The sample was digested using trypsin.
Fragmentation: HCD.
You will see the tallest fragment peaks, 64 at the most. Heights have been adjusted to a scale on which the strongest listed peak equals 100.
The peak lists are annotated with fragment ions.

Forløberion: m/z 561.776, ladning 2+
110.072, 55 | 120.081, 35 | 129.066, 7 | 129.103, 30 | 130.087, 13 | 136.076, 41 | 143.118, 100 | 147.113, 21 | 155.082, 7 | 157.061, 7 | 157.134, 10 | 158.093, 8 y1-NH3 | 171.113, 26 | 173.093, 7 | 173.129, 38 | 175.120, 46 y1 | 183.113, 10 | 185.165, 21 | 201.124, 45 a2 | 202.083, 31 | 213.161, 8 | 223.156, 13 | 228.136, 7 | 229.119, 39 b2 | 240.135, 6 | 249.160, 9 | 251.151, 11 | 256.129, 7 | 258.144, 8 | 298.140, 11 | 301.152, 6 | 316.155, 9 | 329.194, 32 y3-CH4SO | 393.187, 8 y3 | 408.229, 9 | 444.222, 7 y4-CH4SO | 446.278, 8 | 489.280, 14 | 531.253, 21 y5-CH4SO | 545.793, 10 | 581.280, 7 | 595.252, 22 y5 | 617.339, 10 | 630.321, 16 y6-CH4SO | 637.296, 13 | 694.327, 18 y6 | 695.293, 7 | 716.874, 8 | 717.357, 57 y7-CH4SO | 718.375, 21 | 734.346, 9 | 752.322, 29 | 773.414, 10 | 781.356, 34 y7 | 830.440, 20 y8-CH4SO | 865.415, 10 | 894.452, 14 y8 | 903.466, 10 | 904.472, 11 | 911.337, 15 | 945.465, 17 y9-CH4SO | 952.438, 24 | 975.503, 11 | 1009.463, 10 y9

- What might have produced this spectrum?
  * IDISVSDAM(+15.99)R (firm, 99%)
Likely co-fragmented peptide: SNVEYIAGGATQNSIR [z=3] - b2 202.083, b3 301.152, y4 489.280, y5 617.339, y9 903.466